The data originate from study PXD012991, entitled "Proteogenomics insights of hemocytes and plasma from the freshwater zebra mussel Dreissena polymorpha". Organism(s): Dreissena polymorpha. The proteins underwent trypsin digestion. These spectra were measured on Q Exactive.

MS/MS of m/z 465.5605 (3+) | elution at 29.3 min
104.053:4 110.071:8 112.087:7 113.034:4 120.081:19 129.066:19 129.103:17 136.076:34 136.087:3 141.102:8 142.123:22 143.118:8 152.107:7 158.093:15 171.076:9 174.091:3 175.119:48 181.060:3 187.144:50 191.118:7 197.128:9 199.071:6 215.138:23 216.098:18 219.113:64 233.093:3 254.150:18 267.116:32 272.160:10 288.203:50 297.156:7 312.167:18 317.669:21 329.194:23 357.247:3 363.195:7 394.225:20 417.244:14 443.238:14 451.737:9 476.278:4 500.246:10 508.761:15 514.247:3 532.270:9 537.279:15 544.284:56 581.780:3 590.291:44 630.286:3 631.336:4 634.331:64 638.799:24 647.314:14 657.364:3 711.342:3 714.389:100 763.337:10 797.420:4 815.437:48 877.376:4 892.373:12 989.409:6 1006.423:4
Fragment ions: y_1 +R at 175.119 | y_2 +I at 288.203 | y_3 +E at 417.244 | y_4 +D at 532.270 | y_5 +V at 631.336 | y_6^2 +R at 394.225 | y_7^2 +D at 451.737 | y_8^2 +N at 508.761 | y_9^2 +Y at 590.291 | y_10^2 +N at 647.314 | b_2 +TN at 216.098 | y_1-NH3 at 158.093 | y_8-NH3^2 at 500.246 | y_9-NH3^2 at 581.780 | y_10-NH3^2 at 638.799 | b_2-NH3 at 199.071 | immonium R-NH3 at 112.087 | immonium Y at 136.076
Proposed peptide: TNYNDRVDEIR (0.99)
Modifications: none; Precursor mass error: +0.8 ppm; Intensity explained: 31%; Bonds covered: 10 of 10; Taxon: Dreissena polymorpha; Measured neutral mass: 1393.660 Da; Order not fixed by the main ion series: none